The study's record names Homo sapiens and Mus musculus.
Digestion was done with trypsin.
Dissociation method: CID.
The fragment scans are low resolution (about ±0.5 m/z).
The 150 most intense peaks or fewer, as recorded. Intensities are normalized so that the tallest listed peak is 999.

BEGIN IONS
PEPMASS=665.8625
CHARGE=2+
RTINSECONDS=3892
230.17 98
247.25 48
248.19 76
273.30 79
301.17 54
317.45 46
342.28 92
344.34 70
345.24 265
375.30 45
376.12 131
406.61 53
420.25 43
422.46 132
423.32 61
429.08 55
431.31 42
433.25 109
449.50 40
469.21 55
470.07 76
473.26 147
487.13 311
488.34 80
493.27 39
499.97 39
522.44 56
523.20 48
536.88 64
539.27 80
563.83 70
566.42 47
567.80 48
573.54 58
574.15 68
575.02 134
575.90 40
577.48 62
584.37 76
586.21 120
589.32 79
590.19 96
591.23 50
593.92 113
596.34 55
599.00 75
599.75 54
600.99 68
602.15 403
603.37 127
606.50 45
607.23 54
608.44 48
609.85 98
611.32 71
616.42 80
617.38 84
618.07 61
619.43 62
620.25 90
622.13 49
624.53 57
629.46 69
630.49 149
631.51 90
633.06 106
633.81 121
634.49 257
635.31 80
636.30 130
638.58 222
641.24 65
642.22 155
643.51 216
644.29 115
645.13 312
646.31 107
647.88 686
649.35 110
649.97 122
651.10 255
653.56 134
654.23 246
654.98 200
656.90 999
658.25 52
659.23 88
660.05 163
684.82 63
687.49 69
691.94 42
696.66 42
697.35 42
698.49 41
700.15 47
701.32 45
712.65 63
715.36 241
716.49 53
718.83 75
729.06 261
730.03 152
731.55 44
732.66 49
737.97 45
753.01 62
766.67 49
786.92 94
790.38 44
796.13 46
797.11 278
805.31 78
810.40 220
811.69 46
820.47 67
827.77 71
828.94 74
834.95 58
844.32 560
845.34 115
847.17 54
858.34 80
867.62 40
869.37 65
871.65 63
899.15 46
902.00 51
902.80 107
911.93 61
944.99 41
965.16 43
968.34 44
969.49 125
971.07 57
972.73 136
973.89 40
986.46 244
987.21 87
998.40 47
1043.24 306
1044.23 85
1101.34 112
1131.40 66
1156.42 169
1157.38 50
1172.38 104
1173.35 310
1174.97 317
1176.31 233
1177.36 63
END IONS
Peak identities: b1 at 345.24, b2 at 473.26, y4 at 487.13, a3 at 574.15, b3 at 602.15, parent-H2O++ at 656.90, b4 at 715.36, b4 isotope at 716.49, b5 at 844.32, b5 isotope at 845.34, y7 at 858.34, y8-H2O at 968.34, y8 at 986.46, b7 at 1043.24, b7 isotope at 1044.23, b8 at 1156.42, b8 isotope at 1157.38
Assignment: (+229.16)-DQELEQALR
Chance of being right: 99%
Next best: n/a
Modified residues: a TMT 6/10/11-plex tag on the N-terminus | Molecular formula: C53[13C]4H96N15[15N]O20 | Calculated mass: 1329.7091 Da | Intensity explained: 24% | Cleavages seen: 7 of 8 | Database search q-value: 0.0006 | Organism: Mus musculus | Order not shown by the fragments: Q6-A7